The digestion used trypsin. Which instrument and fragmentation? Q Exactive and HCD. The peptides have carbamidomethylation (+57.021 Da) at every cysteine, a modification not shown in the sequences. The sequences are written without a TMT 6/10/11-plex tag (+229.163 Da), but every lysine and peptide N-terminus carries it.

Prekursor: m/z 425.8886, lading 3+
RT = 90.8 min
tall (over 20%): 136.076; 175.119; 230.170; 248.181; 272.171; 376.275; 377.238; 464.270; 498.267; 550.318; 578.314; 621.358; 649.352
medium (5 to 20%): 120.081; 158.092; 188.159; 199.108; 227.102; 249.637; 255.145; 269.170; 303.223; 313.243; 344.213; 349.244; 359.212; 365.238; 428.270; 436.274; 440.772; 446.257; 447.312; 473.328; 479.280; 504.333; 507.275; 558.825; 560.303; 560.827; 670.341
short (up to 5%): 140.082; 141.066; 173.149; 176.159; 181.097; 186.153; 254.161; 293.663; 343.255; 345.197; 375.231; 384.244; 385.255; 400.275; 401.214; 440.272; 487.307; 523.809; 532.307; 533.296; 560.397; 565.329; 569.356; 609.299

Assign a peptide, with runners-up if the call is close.
FSNAEPEPR
P(correct): 99%

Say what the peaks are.
- 175.119: y1 +R
- 272.171: y2 +P
- 401.214: y3 +E
- 498.267: y4 +P
- 249.637: y4 2+
- 377.238: b1 +F
- 464.270: b2 +S
- 578.314: b3 +N
- 649.352: b4 +A
- 158.092: y1-NH3
- 254.161: y2-H2O
- 255.145: y2-NH3
- 609.299: y5-H2O
- 446.257: b2-H2O
- 560.303: b3-H2O
- 349.244: a1
- 436.274: a2
- 550.318: a3
- 621.358: a4
- 199.108: internal-EP-CO
- 227.102: internal-EP
- 120.081: imm. F
- 230.170: intact tag